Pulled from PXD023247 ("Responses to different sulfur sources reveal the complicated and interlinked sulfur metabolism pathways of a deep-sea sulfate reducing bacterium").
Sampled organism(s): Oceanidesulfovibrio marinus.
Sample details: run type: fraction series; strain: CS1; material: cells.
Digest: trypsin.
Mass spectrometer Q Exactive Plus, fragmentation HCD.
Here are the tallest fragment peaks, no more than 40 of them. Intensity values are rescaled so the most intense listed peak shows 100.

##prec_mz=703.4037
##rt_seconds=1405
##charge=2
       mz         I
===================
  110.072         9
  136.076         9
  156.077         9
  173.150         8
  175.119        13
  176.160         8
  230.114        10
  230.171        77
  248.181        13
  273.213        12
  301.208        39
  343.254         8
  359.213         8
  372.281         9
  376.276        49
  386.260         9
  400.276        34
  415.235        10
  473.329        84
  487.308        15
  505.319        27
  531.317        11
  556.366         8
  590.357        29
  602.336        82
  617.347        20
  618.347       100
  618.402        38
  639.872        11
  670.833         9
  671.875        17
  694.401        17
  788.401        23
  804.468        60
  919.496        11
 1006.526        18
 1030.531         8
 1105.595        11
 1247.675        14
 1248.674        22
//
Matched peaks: y1 +K[+229.1629] = 376.276; b1 +[+229.1629]-E = 359.213; b8 = 1030.531; precursor-18(2+) = 694.401; cleaved tag = 230.171
Candidate sequences:
1. [+229.1629]-EVLGTDEGK[+229.1629] (unlikely)
2. [+229.1629]-EVLGTDGEK[+229.1629] (unlikely)
Two adjacent residues could be the other way round.
Measured neutral mass: 1404.793 Da